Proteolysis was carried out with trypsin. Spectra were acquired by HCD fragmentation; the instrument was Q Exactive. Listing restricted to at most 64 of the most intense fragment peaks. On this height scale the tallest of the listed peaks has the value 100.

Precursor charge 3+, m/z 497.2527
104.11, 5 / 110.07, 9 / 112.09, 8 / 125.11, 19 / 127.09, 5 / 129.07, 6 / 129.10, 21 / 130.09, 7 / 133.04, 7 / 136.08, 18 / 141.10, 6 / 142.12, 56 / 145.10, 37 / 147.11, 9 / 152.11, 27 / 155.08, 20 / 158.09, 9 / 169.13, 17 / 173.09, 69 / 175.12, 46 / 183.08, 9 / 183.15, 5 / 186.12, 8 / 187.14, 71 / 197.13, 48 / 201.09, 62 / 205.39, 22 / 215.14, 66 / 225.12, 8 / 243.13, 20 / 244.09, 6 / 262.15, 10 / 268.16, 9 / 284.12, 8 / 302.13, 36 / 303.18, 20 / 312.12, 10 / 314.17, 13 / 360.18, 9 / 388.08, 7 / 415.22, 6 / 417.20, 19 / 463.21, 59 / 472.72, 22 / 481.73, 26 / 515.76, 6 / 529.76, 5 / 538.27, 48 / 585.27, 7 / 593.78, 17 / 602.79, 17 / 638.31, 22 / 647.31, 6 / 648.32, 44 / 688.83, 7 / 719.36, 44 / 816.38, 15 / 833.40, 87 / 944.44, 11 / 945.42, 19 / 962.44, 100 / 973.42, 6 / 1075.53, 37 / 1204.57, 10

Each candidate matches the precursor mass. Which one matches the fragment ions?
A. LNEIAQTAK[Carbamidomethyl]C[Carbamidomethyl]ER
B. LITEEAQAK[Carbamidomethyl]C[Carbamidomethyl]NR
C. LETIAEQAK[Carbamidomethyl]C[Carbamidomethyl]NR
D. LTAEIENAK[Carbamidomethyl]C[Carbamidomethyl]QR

Answer: D

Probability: 0.90
Fragment matches:
175.12,y1
303.18,y2
463.21,y3
648.32,y4
719.36,y5
360.18,y5++
833.40,y6
417.20,y6++
962.44,y7
481.73,y7++
1075.53,y8
538.27,y8++
1204.57,y9
602.79,y9++
638.31,y10++
688.83,y11++
215.14,b2
415.22,b4
158.09,y1-NH3
816.38,y6-NH3
944.44,y7-H2O
945.42,y7-NH3
472.72,y7-H2O++
529.76,y8-NH3++
593.78,y9-H2O++
197.13,b2-H2O
268.16,b3-H2O
187.14,a2
145.10,internal TA-CO
155.08,internal TA-H2O
173.09,internal TA
183.08,internal AE-H2O
201.09,internal AE
225.12,internal EI-H2O
243.13,internal EI
244.09,internal EN
284.12,internal TAE-H2O
302.13,internal TAE
314.17,internal AEI
112.09,immonium R-NH3
133.04,immonium C(cam)